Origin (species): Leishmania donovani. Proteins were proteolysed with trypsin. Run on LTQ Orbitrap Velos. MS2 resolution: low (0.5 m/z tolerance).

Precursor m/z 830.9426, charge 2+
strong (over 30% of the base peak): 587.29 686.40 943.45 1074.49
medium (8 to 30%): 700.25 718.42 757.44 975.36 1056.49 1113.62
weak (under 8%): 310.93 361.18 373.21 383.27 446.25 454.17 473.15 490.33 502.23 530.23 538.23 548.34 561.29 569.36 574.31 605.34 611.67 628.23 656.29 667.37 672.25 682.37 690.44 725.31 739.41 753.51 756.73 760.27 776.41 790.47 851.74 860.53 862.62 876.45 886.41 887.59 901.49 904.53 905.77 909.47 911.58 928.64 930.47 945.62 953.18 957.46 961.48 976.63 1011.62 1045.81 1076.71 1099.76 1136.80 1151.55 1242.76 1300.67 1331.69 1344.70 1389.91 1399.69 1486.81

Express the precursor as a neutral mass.
By the relation M = (m/z − 1.00728) × 2, M is 1659.871 Da.

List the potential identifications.
VFATEGIWAVPEVSR
Posterior probability: 99%

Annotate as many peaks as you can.
y5 = 587.29 | y8 = 943.45 | b10 = 1074.49 | y6 = 686.40 | y9 or b10-H2O = 1056.49 | y7 = 757.44 | b9 = 975.36 | y10 = 1113.62 | b7-H2O = 700.25 | b7 = 718.42 | b9-H2O = 957.46 | b8 = 904.53 | a8 = 876.45 | b8-H2O = 886.41 | a7 = 690.44 | b13 = 1399.69 | y3 = 361.18 | y12++ = 672.25 | b5-H2O = 530.23